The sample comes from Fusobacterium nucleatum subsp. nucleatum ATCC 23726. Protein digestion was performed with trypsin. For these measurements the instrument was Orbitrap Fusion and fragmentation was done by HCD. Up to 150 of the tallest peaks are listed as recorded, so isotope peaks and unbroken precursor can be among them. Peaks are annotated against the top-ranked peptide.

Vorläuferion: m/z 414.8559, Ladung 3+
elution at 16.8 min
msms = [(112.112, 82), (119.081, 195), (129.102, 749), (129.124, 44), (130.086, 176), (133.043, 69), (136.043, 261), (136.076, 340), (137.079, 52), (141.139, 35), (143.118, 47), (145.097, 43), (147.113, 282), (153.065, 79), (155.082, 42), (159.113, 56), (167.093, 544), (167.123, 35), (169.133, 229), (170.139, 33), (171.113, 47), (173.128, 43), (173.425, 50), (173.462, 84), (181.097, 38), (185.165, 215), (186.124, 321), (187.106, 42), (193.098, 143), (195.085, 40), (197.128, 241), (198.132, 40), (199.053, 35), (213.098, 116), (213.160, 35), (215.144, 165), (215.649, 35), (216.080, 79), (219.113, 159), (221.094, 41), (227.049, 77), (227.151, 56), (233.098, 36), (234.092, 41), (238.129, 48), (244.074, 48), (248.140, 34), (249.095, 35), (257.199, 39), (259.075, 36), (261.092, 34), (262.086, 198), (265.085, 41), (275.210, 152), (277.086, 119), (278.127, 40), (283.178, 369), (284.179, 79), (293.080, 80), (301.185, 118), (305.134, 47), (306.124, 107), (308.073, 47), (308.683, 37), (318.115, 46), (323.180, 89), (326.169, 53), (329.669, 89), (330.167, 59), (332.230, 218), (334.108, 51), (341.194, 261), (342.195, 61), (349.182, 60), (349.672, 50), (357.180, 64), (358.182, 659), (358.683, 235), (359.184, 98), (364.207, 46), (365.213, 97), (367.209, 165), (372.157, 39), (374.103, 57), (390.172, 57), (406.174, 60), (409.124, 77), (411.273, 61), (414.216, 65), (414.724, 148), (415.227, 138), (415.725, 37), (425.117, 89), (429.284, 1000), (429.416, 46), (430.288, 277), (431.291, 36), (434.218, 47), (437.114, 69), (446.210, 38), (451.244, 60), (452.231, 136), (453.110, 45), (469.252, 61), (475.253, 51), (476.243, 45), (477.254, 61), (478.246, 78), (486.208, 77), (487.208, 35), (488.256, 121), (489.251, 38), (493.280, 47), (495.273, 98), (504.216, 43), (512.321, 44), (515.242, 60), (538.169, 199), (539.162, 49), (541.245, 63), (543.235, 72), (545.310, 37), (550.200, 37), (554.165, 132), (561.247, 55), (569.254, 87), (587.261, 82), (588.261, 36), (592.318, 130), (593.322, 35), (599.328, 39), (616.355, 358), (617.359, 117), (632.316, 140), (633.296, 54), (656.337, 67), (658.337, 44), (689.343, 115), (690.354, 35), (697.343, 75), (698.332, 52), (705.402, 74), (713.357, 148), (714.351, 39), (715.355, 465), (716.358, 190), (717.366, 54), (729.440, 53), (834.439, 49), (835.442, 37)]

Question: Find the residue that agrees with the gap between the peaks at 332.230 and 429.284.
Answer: Taking the difference yields 97.054, in agreement with proline (P), residue mass 97.053.

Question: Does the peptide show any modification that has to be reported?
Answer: Reportable modification: yes; carbamidomethylation on C2, oxidation on M3 and dioxidation on M6.

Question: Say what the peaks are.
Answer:
- 147.11: y(1) +K
- 275.21: y(2) +K
- 332.23: y(3) +G
- 429.28: y(4) +P
- 215.14: y(4)^2+
- 592.32: y(5) +M(diox)
- 705.40: y(6) +L
- 834.44: y(7) +E
- 262.09: b(2) +TC(cam)
- 409.12: b(3) +M(ox)
- 538.17: b(4) +E
- 129.10: y(1)-H2O
- 130.09: y(1)-NH3
- 257.20: y(2)-H2O
- 411.27: y(4)-H2O
- 244.07: b(2)-H2O
- 234.09: a(2)
- 283.18: internal PGK
- 318.12: internal M(diox)PG
- 390.17: internal M(ox)EL
- 446.21: internal M(diox)PGK
- 550.20: internal C(cam)M(ox)EL
- 133.04: C(cam) immonium
- 284.18: internal PGK isotope
- 430.29: y(4) isotope
- 431.29: y(4) 2nd isotope
- 593.32: y(5) isotope
- 835.44: y(7) isotope

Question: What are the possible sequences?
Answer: TC(cam)M(ox)ELM(diox)PGKK, probability 90%

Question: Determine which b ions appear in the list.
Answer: b2, b3 and b4.

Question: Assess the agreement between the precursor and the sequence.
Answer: Calculation gives m/z 414.8557, hence an error of +0.4 ppm.